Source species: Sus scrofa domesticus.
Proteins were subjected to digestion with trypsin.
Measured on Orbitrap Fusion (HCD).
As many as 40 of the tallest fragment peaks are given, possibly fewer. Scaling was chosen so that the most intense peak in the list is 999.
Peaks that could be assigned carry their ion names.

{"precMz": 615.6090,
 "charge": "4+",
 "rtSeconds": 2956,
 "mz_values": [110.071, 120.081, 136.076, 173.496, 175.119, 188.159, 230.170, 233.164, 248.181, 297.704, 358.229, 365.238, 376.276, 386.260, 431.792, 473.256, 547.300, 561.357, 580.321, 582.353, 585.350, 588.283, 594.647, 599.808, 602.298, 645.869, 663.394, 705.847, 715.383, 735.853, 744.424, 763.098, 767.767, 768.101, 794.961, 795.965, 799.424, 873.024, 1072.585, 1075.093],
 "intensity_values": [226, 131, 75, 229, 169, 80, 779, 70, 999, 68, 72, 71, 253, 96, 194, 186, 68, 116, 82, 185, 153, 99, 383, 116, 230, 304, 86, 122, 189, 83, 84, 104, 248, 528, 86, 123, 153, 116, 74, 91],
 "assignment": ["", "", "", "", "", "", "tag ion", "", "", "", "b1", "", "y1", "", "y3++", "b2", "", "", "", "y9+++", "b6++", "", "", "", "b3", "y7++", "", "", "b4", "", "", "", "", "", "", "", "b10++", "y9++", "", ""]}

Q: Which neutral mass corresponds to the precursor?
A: Take the m/z, subtract 1.00728, multiply what remains by 4, and you get 2458.407 Da.

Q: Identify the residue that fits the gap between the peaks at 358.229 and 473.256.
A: The observed gap, 115.027, agrees with the residue mass of aspartate (D), 115.027.

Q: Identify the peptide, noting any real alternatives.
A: (tmt)-QDEIPK(tmt)PSEDK(tmt)EK(tmt) (0.99)